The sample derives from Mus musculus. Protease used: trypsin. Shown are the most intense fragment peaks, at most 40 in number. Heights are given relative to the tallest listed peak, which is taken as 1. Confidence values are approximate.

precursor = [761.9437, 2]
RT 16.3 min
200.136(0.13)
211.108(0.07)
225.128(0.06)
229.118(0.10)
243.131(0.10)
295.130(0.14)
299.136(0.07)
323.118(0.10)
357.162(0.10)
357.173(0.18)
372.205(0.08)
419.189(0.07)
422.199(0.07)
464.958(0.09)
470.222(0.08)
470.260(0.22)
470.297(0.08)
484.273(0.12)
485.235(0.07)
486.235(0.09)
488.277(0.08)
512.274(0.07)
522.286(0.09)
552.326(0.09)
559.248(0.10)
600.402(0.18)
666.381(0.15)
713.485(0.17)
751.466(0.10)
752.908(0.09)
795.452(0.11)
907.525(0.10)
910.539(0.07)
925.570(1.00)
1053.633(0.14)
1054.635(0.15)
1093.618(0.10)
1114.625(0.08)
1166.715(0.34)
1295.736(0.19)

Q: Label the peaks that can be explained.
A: 600.40: y5+ | 713.49: y6+ | 925.57: y8+ | 1053.63: y9+ | 1166.72: y10+ | 1295.74: y11+ | 357.17: b3+ | 470.26: b4+ | 470.30: y4-NH3+ | 211.11: b2-NH3+ | 200.14: a2+ | 229.12: int(DI) | 243.13: int(LE) | 484.27: int(LELQ) | 666.38: int(PDIIIN) | 1054.64: y9+ iso1

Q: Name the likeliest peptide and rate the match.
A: {"NLELQPDIIINIK": 0.99}

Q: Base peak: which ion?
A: m/z 925.570 is due to y8+, that is, the last 8 residues (PDIIINIK), charge 1+.

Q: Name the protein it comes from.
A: Adenylate kinase 9 (Ak9, G3UYQ4), residues 137 to 149.

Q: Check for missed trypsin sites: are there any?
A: No missed cleavages.